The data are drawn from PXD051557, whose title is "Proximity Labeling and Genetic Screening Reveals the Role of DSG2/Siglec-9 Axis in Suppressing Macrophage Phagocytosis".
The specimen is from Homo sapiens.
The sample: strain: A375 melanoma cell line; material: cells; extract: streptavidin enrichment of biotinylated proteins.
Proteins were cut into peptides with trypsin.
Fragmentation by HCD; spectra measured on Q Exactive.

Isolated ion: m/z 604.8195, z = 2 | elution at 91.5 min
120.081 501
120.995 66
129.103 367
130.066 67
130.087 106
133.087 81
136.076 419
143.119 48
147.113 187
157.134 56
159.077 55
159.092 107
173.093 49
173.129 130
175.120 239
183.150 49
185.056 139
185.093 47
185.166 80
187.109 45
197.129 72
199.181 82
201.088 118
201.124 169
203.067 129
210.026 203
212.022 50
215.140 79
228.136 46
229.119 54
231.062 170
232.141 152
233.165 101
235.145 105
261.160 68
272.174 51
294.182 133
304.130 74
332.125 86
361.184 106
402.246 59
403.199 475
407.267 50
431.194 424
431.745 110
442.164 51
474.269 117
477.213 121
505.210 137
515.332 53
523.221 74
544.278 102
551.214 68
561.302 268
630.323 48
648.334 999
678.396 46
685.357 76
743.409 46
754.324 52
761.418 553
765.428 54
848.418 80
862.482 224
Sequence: QGYVLSSIEGR
Reliability: 99%
PTMs: none
Calculated mass: 1207.6197 Da
Intensity explained: 39%
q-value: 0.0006
From protein: Mitotic checkpoint protein BUB3 (BUB3, O43684)
Protein positions: 192-202
Protein's organism: Homo sapiens
Explained peaks:
imm Y: 136.076
y1: 175.120
y2: 232.141
b3-NH3: 332.125
y3: 361.184
b4-NH3: 431.194
y4: 474.269
b5-NH3: 544.278
b5: 561.302
b6-H2O: 630.323
b6: 648.334
y7-H2O: 743.409
y7: 761.418